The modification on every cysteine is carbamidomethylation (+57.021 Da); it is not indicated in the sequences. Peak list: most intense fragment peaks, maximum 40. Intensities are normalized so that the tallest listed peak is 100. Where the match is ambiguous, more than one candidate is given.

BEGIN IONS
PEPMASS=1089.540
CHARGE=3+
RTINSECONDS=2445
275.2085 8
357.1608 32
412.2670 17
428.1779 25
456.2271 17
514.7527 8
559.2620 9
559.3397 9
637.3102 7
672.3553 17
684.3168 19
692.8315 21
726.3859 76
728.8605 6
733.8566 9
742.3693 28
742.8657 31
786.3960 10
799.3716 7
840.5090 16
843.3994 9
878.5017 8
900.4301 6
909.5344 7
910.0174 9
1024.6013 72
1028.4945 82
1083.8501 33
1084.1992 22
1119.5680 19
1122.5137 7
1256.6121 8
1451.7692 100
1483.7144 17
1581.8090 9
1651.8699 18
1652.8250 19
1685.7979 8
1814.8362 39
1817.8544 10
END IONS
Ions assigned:
ion	m/z
y13	1451.77
b9	1028.49
y13(2+)	726.39
y9	1024.60
b16	1814.84
int(QPM)	357.16
b13(2+)+i	742.87
b13(2+)	742.37
int(EPSN)	428.18
b12(2+)	692.83
b12-NH3(2+)	684.32
y20(2+)	1119.57
y15	1651.87
b6	672.36
int(PMQV)	456.23
b13	1483.71
y3	412.27
y7	840.51
b7	786.40
b5	559.26
b13-NH3(2+)	733.86
y4	559.34
b15(2+)	843.40
y2	275.21
b11	1256.61
b15	1685.80
b9(2+)	514.75
b14-NH3(2+)	799.37
y8-H2O	909.53
b8	900.43
What it could be:
  MREAALNNQPMQVMAEPSNEPSPALFHKK selected as M+1: 0.90
PTMs: none
Intensity explained: 85%
Protein match: Histone-lysine N-methyltransferase SMYD1 (SMYD1, Q8NB12)
Protein positions: 461-489

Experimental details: The sample analysed here came from Homo sapiens. Proteolysis was carried out with trypsin. Fragmentation type: HCD.